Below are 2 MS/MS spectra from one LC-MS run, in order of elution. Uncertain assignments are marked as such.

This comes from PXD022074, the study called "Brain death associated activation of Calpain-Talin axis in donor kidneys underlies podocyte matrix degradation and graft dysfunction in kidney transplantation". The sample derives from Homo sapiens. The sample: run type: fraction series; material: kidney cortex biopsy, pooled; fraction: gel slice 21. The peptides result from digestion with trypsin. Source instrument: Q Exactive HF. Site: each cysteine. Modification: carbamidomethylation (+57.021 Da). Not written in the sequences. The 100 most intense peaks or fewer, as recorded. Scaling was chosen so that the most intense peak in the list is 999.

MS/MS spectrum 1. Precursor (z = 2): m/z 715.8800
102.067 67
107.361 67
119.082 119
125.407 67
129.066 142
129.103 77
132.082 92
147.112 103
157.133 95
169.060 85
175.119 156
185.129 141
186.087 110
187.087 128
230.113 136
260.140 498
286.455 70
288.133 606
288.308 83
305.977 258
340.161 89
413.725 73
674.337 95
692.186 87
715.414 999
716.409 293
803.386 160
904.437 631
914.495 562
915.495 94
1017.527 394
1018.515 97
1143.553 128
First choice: LATQLTEEEQIR
Match confidence: very strong
Chemical formula: C60H103N17O23
Taxon: Homo sapiens
Precursor neutral mass: 1429.745 Da
Marked peaks:
904.437: y7
1017.527: y8
803.386: y6
175.119: y1
185.129: b2
1143.553: b10
157.133: a2
674.337: y5

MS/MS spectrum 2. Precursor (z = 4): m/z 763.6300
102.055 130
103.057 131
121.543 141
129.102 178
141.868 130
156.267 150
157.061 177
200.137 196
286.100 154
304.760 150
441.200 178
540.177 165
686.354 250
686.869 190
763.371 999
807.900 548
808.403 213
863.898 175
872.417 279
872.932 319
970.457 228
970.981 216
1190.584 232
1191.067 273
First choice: unknown
Precursor neutral mass: 3050.491 Da